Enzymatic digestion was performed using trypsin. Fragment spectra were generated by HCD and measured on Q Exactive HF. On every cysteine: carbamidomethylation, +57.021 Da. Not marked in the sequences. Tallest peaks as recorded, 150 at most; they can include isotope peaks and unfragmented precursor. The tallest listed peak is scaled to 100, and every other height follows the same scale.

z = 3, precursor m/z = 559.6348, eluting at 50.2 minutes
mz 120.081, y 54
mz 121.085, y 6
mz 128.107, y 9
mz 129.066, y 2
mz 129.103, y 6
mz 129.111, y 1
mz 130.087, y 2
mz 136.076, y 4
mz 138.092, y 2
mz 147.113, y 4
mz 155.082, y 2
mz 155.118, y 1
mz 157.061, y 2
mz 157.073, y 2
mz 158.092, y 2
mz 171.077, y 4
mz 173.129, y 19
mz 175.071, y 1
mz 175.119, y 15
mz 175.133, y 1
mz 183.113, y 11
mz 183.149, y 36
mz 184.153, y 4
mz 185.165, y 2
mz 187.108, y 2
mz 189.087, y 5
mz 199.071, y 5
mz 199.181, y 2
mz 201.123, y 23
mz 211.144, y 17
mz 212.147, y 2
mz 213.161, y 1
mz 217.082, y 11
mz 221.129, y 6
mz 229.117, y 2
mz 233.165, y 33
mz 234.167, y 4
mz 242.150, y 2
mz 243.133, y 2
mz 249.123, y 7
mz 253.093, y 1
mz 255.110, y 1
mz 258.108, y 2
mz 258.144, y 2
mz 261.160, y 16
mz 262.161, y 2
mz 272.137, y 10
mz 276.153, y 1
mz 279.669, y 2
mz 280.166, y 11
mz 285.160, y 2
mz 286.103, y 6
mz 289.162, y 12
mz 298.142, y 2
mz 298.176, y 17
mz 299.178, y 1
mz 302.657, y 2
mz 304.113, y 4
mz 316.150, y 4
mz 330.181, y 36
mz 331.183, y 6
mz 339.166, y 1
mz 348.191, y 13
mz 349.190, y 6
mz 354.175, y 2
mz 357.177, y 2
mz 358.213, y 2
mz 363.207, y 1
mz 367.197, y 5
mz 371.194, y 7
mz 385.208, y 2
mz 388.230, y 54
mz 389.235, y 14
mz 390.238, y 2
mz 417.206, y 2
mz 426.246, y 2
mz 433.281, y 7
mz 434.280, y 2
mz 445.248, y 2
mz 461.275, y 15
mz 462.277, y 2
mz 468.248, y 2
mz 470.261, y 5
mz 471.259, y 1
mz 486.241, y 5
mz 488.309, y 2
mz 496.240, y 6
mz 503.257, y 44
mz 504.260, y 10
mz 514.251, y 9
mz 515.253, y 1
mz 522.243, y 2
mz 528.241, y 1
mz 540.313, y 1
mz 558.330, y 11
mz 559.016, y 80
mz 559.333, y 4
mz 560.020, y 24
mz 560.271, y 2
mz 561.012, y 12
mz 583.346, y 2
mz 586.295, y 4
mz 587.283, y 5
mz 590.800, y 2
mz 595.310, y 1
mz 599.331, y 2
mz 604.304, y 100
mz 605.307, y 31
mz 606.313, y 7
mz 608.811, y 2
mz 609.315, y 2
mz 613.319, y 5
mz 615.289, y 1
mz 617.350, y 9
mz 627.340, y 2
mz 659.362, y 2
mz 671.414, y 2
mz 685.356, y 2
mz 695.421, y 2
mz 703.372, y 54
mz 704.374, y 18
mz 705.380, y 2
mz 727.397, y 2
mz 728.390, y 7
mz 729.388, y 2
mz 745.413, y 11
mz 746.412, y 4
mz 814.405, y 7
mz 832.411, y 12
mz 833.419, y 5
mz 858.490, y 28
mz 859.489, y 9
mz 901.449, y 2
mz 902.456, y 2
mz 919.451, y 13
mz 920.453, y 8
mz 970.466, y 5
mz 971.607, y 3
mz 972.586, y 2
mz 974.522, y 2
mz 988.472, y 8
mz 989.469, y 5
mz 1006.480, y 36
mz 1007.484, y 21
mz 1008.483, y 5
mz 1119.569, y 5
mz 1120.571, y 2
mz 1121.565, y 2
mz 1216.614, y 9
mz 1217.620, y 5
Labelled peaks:
imm. F: 120.081
imm. F M+1: 121.085
internal SS-H2O: 157.061
y1-NH3: 158.092
a2: 173.129
internal SS: 175.071
y1: 175.119
b2-H2O: 183.113
internal LP-CO: 183.149
internal LP-CO M+1: 184.153
internal SE-CO: 189.087
internal SE-H2O: 199.071
b2: 201.123
internal LP: 211.144
internal LP M+1: 212.147
internal SE: 217.082
internal TF-CO: 221.129
internal EV: 229.117
internal FL-CO: 233.165
internal FL-CO M+1: 234.167
internal TF: 249.123
internal FL: 261.160
internal FL M+1: 262.161
y2-NH3: 272.137
internal PIS-H2O: 280.166
internal SSE-H2O: 286.103
y2: 289.162
internal SEV-H2O: 298.142
internal PIS: 298.176
internal PIS M+1: 299.178
y5²⁺: 302.657
internal SSE: 304.113
internal SEV: 316.150
b3-H2O: 330.181
b3-H2O M+1: 331.183
b3: 348.191
internal FLP: 358.213
internal PISS: 385.208
y3: 388.230
y3 M+1: 389.235
y3 M+2: 390.238
a4: 433.281
b4: 461.275
b4 M+1: 462.277
y4: 503.257
y4 M+1: 504.260
internal PISSE: 514.251
internal PISSE M+1: 515.253
b5-H2O: 540.313
y5-H2O: 586.295
y5-NH3: 587.283
y5: 604.304
y5 M+1: 605.307
y5 M+2: 606.313
y11²⁺: 608.811
y11²⁺ M+1: 609.315
internal PISSEV: 613.319
b6: 671.414
y6-H2O: 685.356
y6: 703.372
y6 M+1: 704.374
y6 M+2: 705.380
y7-H2O: 814.405
y7: 832.411
y7 M+1: 833.419
y8: 919.451
y8 M+1: 920.453
b9: 974.522
y9-H2O: 988.472
y9-H2O M+1: 989.469
y9: 1006.480
y9 M+1: 1007.484
y9 M+2: 1008.483
y10: 1119.569
y10 M+1: 1120.571
y10 M+2: 1121.565
y11: 1216.614
y11 M+1: 1217.620
Assignment: VTFLPISSEVTDVNR
ID confidence: 99%
Elemental formula: C74H121N19O25
Theoretical neutral mass: 1675.8781 Da
Measured neutral mass: 1675.883 Da
Residues the ladder does not order: V1-T2